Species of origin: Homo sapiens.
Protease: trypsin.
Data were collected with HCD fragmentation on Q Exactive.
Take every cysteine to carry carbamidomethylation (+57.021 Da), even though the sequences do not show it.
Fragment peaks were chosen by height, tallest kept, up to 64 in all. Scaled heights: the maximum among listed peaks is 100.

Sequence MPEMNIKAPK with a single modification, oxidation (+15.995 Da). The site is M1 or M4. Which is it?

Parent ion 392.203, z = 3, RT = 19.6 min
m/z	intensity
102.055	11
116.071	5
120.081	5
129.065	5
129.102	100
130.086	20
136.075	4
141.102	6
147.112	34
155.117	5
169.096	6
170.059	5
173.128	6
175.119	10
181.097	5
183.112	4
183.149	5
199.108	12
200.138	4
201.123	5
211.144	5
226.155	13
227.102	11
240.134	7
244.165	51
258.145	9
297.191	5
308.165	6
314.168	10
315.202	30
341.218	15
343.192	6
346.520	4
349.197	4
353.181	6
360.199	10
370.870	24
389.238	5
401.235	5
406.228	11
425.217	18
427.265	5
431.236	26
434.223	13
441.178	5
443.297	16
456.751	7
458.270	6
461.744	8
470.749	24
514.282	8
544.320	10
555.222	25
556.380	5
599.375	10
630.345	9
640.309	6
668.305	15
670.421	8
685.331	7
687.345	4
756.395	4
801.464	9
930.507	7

Result: site M1, M(+15.99)PEMNIKAPK. The signal assigned to y9++ at 514.282, y7 at 801.464 and y8 at 930.507 is compatible with M1 and not with M4.

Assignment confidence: confident
Assignments: 129.102 y1-H2O | 244.165 y2 | 147.112 y1 | 315.202 y3 | 555.222 b5-CH4SO | 370.870 prec-CH4SO+++ | 130.086 y1-NH3 | 443.297 y4 | 668.305 b6-CH4SO | 226.155 y2-H2O | 102.055 immonium E | 801.464 y7 | 514.282 y9++ | 670.421 y6 | 456.751 y8-H2O++ | 930.507 y8 | 343.192 y9+++ | 556.380 y5 | 181.097 b2-CH4SO | 441.178 b4-CH4SO | 427.265 internal-NIKA | 297.191 y3-H2O | 401.235 y7++